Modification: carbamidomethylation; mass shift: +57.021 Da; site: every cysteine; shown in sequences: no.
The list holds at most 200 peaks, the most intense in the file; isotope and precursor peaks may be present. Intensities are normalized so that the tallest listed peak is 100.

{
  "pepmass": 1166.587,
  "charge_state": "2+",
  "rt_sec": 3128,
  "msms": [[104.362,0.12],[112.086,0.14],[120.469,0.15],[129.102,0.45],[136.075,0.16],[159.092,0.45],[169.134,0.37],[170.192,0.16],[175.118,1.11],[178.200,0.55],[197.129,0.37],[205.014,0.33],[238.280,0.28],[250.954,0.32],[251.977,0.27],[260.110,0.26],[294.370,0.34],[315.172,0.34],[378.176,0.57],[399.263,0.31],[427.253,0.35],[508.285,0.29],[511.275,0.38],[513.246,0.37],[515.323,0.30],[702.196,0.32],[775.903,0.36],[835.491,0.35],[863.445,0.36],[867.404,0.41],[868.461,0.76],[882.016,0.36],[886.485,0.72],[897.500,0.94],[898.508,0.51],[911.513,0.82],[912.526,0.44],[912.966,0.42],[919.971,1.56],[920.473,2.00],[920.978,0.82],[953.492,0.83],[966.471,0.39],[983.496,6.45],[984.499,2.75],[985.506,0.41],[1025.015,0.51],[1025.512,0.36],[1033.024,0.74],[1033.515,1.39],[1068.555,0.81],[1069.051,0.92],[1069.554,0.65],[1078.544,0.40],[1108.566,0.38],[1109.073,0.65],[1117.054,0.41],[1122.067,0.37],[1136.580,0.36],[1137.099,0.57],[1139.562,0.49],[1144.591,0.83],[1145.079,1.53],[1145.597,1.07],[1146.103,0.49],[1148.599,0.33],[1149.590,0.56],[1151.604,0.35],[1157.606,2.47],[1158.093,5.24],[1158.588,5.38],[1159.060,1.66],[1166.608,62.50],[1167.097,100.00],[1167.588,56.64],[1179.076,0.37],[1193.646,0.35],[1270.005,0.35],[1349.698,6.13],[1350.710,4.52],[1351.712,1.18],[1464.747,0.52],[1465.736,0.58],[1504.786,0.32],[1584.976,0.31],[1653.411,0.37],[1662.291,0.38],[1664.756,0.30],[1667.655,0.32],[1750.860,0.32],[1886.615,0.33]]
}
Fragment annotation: imm(R-NH3) at 112.086, imm(Y) at 136.075, imm(W) at 159.092, a2 at 169.134, y1 at 175.118, b2 at 197.129, y3-NH3 at 378.176, y4 at 508.285, b8 at 868.461, b16++ at 912.966, y15++ at 919.971, y15++ 13C at 920.473, y15++ 13C2 at 920.978, y8 at 953.492, b9-NH3 at 966.471, b9 at 983.496, b9 13C at 984.499, b9 13C2 at 985.506, y17++ at 1033.024, y18++ at 1068.555, y18++ 13C at 1069.051, y18++ 13C2 at 1069.554, y19-NH3++ at 1108.566, y19-NH3++ 13C at 1109.073, y19++ at 1117.054, y9 at 1139.562, p-H2O++ at 1157.606, p-NH3++ at 1158.093, p-NH3++ 13C at 1158.588, b11 at 1193.646, y11 at 1349.698, y11 13C at 1350.710, y11 13C2 at 1351.712, y12 at 1464.747, y14-NH3 at 1750.860
First choice: VPAPEAFRDPIWSTWALYGR, 0.90
Modifications: none | Elemental formula: C111H158N28O28 | Theoretical neutral mass: 2331.1800 Da | Matched intensity: 17% | Backbone bonds with an ion: 10 of 19 | Neutral mass: 2331.159 Da | Order not shown by the fragments: P4-E5, A6-R8, P10-I11, S13-A16, L17-G19

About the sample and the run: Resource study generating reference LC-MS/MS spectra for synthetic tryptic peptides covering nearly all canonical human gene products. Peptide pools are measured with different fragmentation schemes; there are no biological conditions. Conditions of this sample: run type: standard. Ions fragmented via HCD. Sample: chemically synthesised peptides.